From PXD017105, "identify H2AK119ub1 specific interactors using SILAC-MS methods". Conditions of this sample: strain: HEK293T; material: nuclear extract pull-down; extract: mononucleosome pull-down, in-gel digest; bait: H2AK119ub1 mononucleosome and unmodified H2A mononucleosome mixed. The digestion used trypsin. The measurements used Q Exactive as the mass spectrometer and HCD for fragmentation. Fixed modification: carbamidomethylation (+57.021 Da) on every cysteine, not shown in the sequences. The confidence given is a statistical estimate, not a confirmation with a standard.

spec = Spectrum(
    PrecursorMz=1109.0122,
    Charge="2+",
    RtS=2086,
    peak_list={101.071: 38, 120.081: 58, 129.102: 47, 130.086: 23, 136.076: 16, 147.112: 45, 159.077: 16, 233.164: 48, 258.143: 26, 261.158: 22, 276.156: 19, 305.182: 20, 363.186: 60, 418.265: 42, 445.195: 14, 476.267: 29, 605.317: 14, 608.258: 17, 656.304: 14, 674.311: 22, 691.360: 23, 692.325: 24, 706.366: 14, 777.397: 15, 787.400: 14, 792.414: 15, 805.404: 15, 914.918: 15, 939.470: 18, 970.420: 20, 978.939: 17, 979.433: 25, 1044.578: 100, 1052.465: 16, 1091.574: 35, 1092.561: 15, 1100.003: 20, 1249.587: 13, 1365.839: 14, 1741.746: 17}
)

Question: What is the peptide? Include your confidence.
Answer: LFQGYETEEREETELSEK
Estimated confidence: 0.99
Next best: -

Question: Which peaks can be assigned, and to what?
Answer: 101.071: imm. Q, 120.081: imm. F, 129.102: y1-H2O+, 130.086: y1-NH3+, 136.076: imm. Y, 147.112: y1+, 233.164: a2+, 258.143: y2-H2O+, 261.158: b2+, 276.156: y2+, 363.186: y3+, 476.267: y4+, 605.317: y5+, 706.366: y6+, 914.918: y15++, 970.420: y16-NH3++, 978.939: y16++, 979.433: y16++ iso1, 1052.465: y17++, 1100.003: p-H2O++, 1249.587: y10+, 1741.746: b14+

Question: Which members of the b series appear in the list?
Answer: b2 and b14.